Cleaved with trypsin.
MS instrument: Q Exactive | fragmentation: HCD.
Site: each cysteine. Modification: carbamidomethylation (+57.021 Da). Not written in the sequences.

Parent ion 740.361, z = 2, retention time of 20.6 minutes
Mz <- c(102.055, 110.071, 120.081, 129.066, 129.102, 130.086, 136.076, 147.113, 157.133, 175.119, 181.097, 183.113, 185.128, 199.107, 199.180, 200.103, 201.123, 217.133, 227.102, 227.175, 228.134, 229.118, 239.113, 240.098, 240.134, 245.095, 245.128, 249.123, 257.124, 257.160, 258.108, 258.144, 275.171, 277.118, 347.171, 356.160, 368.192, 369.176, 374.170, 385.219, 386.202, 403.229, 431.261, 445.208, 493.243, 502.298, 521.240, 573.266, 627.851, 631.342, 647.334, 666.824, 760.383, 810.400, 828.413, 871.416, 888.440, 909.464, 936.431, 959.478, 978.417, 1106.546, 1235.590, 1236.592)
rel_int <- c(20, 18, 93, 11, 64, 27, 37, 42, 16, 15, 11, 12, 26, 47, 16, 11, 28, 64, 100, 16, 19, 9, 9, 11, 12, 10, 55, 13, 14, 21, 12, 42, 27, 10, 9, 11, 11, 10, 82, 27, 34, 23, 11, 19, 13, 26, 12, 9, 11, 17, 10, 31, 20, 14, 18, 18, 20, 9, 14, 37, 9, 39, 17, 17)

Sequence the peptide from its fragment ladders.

The precursor at m/z 740.361 with charge 2+ has a neutral mass of 1478.707 Da.

With water plus a proton (19.018) as the starting point, the y ladder from the C-terminus reads:
y1 147.113: +128.095 = K
y2 275.171: +128.058 = Q
y3 403.229: +128.058 = Q
y4 502.298: +99.069 = V
y5 631.342: +129.044 = E
y6 760.383: +129.041 = E
y7 888.440: +128.057 = Q
y8 959.478: +71.038 = A
y9 1106.546: +147.068 = F
y10 1235.590: +129.044 = E
Between the last y ion and the whole peptide (MH+): 244.12 = a gap, perhaps F + P, or L/I + M

In the b series, reading runs from the N-terminus and begins at a proton (1.007):
b2 245.128: +244.121 = a gap, perhaps F + P, or L/I + M
b3 374.170: +129.042 = E
b4 521.240: +147.070 = F
b? 978.417: +457.177 = residues not identified by this step

So far the sequence reads <244.121>EFAQEEVQQK, with masses in place of the unread parts.

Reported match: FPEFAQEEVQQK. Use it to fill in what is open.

The gap of 244.121 is FP, calculated 244.121.
Calculated mass 1478.704 Da; observed 1478.707 Da.

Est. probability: 99%
Fragment ions:
mz,ion
102.055,immonium E
120.081,immonium F
129.102,y1-18
130.086,y1-17
147.113,y1
199.107,PE-28 internal
200.103,AQ internal
201.123,EV-28 internal
217.133,a2
227.102,PE internal
228.134,VQ internal
229.118,EV internal
240.098,QE-18 internal
245.128,b2
249.123,EF-28 internal
257.124,QQ internal
257.160,y2-18
258.108,QE internal
258.144,y2-17
275.171,y2
277.118,EF internal
347.171,FAQ internal
356.160,b3-18
374.170,b3
385.219,y3-18
386.202,y3-17
403.229,y3
445.208,PEFA internal
493.243,a4
502.298,y4
521.240,b4
573.266,PEFAQ internal
631.342,y5
666.824,y11^2
760.383,y6
871.416,y7-17
888.440,y7
959.478,y8
978.417,b8
1106.546,y9
1235.590,y10
1236.592,y10 13C